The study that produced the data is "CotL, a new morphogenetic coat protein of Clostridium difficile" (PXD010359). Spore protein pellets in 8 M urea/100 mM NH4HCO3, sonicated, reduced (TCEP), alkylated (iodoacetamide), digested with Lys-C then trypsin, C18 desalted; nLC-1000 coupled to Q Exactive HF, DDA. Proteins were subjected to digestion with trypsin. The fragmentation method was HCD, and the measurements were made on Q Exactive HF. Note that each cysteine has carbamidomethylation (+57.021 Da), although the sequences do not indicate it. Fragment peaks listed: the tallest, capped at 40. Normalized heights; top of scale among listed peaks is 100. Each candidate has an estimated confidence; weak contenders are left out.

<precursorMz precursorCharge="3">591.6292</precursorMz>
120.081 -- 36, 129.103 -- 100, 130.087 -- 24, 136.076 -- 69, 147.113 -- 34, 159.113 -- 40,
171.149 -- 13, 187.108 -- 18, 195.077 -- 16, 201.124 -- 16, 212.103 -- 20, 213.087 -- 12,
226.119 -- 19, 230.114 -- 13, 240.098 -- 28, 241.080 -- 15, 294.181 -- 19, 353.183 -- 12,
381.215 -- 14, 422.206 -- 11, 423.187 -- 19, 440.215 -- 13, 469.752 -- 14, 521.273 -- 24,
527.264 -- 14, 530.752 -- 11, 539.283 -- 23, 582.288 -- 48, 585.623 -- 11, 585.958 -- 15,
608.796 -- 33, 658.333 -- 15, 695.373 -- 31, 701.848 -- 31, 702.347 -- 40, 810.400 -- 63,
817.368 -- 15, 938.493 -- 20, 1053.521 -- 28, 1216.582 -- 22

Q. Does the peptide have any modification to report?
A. Negative.

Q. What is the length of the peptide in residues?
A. Peptide length = 15 residues.

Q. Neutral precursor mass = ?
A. 1771.866 Da = 3 × (m/z − 1.00728).

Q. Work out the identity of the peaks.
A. 147.113 y1 +K; 294.181 y2 +F; 381.215 y3 +S; 582.288 y5 +SN; 695.373 y6 +I; 810.400 y7 +D; 938.493 y8 +K; 469.752 y8^2; 1053.521 y9 +D; 527.264 y9^2; 1216.582 y10 +Y; 608.796 y10^2; 658.333 y11^2 +V; 701.848 y12^2 +S; 129.103 y1-H2O; 130.087 y1-NH3; 240.098 b2-H2O; 241.080 b2-NH3; 353.183 b3-H2O; 440.215 b4-H2O; 539.283 b5-H2O; 702.347 b6-H2O; 817.368 b7-H2O; 530.752 b9-H2O^2; 230.114 a2; 585.623 precursor-H2O^3; 585.958 precursor-NH3^3; 159.113 internal-SV-CO; 187.108 internal-SV; 201.124 internal-IS; 120.081 Imm-F; 136.076 Imm-Y

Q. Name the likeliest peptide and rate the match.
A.
1. QEISVYDKDISNSFK, probability 99%

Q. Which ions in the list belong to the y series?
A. y1, y2, y3, y5, y6, y7, y8, y9, y10, y11 and y12.